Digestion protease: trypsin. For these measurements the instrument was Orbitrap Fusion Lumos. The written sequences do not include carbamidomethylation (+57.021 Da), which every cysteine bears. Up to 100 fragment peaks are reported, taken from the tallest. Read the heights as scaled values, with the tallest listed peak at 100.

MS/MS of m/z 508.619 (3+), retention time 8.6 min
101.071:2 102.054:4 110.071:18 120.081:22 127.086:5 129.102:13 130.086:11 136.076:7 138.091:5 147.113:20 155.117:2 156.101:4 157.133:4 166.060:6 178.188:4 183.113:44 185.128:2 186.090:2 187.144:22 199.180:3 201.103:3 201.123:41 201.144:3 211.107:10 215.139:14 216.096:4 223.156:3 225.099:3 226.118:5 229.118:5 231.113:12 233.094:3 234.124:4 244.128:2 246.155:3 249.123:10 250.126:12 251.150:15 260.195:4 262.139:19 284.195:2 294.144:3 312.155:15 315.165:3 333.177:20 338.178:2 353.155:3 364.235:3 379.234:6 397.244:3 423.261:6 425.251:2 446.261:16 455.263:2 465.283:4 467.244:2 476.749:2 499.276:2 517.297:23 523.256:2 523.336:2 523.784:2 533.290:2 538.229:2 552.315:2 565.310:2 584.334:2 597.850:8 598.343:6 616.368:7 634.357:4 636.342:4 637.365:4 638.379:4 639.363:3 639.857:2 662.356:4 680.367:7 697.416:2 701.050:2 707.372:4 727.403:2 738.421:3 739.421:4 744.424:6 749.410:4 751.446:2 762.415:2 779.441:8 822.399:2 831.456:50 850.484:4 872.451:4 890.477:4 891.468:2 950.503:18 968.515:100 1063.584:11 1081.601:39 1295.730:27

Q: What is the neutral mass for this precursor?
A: Taking the proton mass 1.00728 off the m/z and then multiplying by 3 gives 1522.835 Da.

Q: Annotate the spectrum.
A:
101.071  Q immonium
102.054  a1
110.071  H immonium
129.102  y1-H2O
130.086  y1-NH3
147.113  y1
157.133  int(AL-CO)
185.128  int(AL)
187.144  int(TL-CO)
201.123  a2
211.107  b2-H2O
215.139  int(TL)
216.096  int(SQ)
223.156  int(IH-CO)
225.099  int(HS)
229.118  b2
244.128  y2-H2O
251.150  int(IH)
262.139  y2
284.195  int(VAL)
312.155  b3-H2O
315.165  y3-H2O
333.177  y3
353.155  int(HSQ)
364.235  int(LIH)
446.261  y4
465.283  int(TLIH)
517.297  y5
597.850  y11(2+)
616.368  y6
639.363  y12-H2O(2+)
639.857  y12-NH3(2+)
680.367  b13-H2O(2+)
727.403  y7-NH3
744.424  y7
762.415  b7-H2O
831.456  y8
890.477  b8-H2O
950.503  y9-H2O
968.515  y9
1063.584  y10-H2O
1081.601  y10
1295.730  y12

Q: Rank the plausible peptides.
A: EVTLIHSQVALADK
Est. probability: 0.99